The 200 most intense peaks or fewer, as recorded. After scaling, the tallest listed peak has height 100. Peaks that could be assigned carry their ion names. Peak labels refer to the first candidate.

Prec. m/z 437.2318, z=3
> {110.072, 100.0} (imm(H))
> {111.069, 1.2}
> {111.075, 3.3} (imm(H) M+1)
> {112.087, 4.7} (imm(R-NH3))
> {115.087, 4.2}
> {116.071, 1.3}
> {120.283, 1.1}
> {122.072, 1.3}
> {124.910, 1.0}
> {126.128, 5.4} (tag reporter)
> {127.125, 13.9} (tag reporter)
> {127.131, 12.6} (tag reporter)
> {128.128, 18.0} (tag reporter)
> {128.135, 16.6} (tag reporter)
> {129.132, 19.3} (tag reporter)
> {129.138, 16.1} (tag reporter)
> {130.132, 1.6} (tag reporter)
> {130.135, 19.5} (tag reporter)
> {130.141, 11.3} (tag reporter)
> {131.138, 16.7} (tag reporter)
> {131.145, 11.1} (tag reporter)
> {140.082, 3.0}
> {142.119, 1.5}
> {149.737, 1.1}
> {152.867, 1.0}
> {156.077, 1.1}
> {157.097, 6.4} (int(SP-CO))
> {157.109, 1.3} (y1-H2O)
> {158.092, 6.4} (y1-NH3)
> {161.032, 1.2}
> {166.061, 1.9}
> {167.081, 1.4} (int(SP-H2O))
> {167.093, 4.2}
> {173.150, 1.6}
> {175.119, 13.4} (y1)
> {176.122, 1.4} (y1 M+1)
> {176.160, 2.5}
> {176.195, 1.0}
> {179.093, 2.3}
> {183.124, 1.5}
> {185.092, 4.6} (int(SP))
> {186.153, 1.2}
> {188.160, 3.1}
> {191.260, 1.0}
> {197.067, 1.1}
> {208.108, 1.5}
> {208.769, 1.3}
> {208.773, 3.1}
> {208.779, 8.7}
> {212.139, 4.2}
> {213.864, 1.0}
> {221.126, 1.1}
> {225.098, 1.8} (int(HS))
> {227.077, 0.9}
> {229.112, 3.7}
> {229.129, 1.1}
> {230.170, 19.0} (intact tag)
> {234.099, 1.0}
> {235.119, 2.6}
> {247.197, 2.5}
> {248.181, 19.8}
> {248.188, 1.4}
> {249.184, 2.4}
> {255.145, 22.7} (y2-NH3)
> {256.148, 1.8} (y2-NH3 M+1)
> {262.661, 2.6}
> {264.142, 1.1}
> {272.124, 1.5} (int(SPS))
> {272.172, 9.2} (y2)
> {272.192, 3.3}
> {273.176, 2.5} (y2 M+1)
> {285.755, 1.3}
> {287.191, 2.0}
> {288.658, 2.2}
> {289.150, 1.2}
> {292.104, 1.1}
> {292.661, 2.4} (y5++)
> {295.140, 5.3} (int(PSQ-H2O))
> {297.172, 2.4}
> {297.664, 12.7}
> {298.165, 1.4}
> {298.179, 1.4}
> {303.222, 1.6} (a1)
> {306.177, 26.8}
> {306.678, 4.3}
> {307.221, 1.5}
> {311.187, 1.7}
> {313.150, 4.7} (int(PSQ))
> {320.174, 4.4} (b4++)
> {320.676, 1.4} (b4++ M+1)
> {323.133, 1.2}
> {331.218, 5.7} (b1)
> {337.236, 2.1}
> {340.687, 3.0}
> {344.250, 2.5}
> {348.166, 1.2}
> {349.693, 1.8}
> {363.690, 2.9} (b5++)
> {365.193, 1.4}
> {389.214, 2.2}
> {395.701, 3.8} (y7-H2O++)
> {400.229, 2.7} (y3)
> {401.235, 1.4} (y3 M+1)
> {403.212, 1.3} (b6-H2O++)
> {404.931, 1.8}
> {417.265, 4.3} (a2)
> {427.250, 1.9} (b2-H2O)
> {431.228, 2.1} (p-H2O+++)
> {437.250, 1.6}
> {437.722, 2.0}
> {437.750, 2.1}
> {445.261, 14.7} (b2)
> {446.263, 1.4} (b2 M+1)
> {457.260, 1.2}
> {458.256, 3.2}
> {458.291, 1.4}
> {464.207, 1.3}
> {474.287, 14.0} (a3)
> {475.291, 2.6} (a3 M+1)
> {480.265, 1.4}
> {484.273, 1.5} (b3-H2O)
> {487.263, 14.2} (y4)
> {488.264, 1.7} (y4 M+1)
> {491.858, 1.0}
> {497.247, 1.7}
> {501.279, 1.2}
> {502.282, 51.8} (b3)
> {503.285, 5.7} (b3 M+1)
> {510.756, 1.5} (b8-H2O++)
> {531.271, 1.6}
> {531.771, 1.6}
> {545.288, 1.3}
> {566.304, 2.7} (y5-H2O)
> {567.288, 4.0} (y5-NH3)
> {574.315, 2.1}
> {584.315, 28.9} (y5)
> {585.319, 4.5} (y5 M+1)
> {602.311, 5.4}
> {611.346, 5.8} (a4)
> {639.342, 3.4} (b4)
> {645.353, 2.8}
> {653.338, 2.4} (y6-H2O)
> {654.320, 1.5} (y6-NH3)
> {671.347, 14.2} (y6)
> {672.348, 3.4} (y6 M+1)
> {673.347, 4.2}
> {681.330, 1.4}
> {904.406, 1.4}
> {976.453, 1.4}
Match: [TMT6plex]-TNGHSPSQPR
Probability correct: 99%
Chemical formula: C51[13C]4H89N18[15N]O18; Theoretical neutral mass: 1308.6738 Da; Bond coverage: 9 of 9; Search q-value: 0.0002; Protein: PALM2-AKAP2 fusion protein (PALM2AKAP2, Q9Y2D5); Stretches of unproven order: none

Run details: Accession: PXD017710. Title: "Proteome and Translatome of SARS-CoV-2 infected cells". This one is from Homo sapiens. The protease used was trypsin. Instrument used: Q Exactive HF. Fragmentation used: HCD.